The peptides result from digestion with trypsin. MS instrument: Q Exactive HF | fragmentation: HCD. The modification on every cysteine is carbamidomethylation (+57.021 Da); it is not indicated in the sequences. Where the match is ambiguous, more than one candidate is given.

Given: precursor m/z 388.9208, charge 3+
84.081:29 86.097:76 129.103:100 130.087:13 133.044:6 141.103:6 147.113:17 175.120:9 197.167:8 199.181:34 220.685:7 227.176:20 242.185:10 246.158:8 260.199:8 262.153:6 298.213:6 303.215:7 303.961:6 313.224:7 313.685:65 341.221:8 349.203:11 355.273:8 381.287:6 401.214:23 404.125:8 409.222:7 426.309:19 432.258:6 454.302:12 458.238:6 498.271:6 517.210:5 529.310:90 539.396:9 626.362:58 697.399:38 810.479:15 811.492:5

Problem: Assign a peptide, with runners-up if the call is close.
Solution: IKIIAPPERK [near certain]

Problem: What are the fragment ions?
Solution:
129.103 y(1)-H2O
529.310 y(4)
86.097 imm. L/I
313.685 y(5)++
626.362 y(5)
697.399 y(6)
199.181 II-CO internal
84.081 imm. K-NH3
227.176 II internal
426.309 KIIA internal
147.113 y(1)
810.479 y(7)
130.087 y(1)-NH3
349.203 y(6)++
242.185 b(2)
539.396 b(5)
355.273 b(3)
303.215 y(2)
432.258 y(3)
298.213 IIA internal

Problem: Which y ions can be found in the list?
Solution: y1, y2, y3, y4, y5, y6 and y7.

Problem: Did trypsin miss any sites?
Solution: 2: after K2 and R9.